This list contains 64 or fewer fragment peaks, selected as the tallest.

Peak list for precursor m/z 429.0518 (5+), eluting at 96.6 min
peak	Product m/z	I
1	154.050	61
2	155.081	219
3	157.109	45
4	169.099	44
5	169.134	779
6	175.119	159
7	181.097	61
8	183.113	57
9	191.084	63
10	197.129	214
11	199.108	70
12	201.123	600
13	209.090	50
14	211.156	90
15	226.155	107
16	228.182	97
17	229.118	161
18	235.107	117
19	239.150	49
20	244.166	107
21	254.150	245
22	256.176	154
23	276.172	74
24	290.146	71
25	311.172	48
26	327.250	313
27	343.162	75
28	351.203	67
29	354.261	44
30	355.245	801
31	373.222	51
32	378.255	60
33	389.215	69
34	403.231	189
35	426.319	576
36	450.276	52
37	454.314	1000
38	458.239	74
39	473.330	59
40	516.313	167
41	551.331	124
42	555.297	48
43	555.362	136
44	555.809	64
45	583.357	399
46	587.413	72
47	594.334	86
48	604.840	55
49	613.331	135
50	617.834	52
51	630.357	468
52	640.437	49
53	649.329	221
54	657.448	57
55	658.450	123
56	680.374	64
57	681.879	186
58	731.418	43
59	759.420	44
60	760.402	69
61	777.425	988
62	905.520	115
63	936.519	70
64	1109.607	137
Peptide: RVVVEPVGPVGFKPETFRK
Confidence in the match: almost certain
PTMs: none
Error: +3.2 ppm
Explained intensity: 72%
From protein: Large ribosomal subunit protein mL37 (MRPL37, Q9BZE1)
Fragment assignments:
* 155.081 = int(GP)
* 169.134 = int(PV-CO)
* 197.129 = int(PV)
* 201.123 = int(VE-CO)
* 226.155 = int(KP)
* 228.182 = a2
* 229.118 = int(VE)
* 239.150 = b2-NH3
* 254.150 = int(PVG)
* 256.176 = b2
* 276.172 = y4^2+
* 311.172 = int(GPVG)
* 327.250 = a3
* 351.203 = int(PVGP)
* 355.245 = b3
* 373.222 = int(FKP)
* 389.215 = y6^2+
* 426.319 = a4
* 450.276 = y3
* 454.314 = b4
* 551.331 = y4
* 555.362 = a5
* 583.357 = b5
* 604.840 = y10^2+
* 680.374 = y5
* 681.879 = y12^2+
* 731.418 = y13^2+
* 759.420 = y6-H2O
* 760.402 = y6-NH3
* 777.425 = y6
* 905.520 = y7
* 1109.607 = y9

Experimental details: Material from Homo sapiens was analysed. Experimental condition: material: cell line; strain: OVCAR5. Protease used: trypsin. Frag. method: HCD.